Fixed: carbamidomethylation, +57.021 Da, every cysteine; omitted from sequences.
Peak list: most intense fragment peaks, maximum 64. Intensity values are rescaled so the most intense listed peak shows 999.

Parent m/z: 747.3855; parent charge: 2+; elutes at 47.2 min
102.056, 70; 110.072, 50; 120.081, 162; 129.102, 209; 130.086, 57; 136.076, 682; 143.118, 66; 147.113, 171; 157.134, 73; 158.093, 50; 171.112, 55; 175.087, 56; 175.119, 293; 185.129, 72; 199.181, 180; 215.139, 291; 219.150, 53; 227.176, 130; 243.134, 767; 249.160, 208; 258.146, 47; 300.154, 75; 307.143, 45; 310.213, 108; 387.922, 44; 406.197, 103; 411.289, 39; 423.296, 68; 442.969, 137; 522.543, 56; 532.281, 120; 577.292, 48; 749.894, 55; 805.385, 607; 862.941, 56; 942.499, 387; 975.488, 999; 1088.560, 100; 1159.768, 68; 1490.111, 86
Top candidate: LEYIGIGSEGSVNR
Probability correct: 0.90
Theoretical neutral mass: 1492.7522 Da
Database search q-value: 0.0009
Observed mass: 1492.756 Da
Assigned peaks:
102.056, 70 <imm(E)>; 110.072, 50 <n/a>; 120.081, 162 <n/a>; 129.102, 209 <n/a>; 130.086, 57 <n/a>; 136.076, 682 <imm(Y)>; 143.118, 66 <int IG-CO>; 147.113, 171 <n/a>; 157.134, 73 <n/a>; 158.093, 50 <y1-NH3+>; 171.112, 55 <int IG>; 175.087, 56 <n/a>; 175.119, 293 <y1+>; 185.129, 72 <n/a>; 199.181, 180 <n/a>; 215.139, 291 <a2+>; 219.150, 53 <n/a>; 227.176, 130 <n/a>; 243.134, 767 <b2+>; 249.160, 208 <n/a>; 258.146, 47 <int IGS>; 300.154, 75 <n/a>; 307.143, 45 <n/a>; 310.213, 108 <n/a>; 387.922, 44 <n/a>; 406.197, 103 <b3+>; 411.289, 39 <n/a>; 423.296, 68 <n/a>; 442.969, 137 <n/a>; 522.543, 56 <n/a>; 532.281, 120 <y5+>; 577.292, 48 <n/a>; 749.894, 55 <n/a>; 805.385, 607 <y8+>; 862.941, 56 <n/a>; 942.499, 387 <n/a>; 975.488, 999 <y10+>; 1088.560, 100 <n/a>; 1159.768, 68 <n/a>; 1490.111, 86 <n/a>

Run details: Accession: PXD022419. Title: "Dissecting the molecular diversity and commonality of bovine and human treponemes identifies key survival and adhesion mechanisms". Recorded for this sample: material: cell pellet. Enzyme: trypsin. Instrument used: Q Exactive.